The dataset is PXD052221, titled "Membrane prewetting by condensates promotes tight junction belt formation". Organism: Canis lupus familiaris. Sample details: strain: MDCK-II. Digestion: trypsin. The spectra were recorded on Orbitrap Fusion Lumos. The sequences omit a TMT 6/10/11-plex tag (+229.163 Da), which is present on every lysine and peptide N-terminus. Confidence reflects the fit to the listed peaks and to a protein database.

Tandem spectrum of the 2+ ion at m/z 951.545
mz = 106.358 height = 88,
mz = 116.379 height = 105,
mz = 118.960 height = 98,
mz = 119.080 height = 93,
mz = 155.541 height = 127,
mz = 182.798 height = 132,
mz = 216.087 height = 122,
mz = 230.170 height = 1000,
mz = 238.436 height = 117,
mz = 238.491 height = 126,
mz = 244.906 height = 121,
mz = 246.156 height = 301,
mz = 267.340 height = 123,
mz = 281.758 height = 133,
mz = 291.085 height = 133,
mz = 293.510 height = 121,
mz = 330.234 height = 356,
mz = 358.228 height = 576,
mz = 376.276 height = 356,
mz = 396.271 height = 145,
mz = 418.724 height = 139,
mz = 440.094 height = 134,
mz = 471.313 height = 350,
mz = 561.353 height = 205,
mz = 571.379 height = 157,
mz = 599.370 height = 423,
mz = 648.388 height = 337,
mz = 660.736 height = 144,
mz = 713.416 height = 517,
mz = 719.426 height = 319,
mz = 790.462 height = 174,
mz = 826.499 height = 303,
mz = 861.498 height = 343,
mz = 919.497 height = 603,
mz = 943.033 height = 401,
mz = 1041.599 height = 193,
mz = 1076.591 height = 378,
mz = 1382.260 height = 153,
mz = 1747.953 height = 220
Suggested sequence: QLQNISQAAASGGAK, secure, 99%
Modified residues: only the fixed ones | Calculated mass: 1901.0736 Da | Bond coverage: 11 of 14 | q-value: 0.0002 | Order taken from the database: S6-Q7, G12-A14
Peak identities: cleaved tag = 230.170; a1 = 330.234; b1 = 358.228; y1 = 376.276; b2 = 471.313; y4 = 561.353; a3 = 571.379; b3 = 599.370; y5 = 648.388; b4 = 713.416; y6 = 719.426; y7 = 790.462; b5 = 826.499; y8 = 861.498; prec-17^2+ = 943.033; b7 = 1041.599; y10 = 1076.591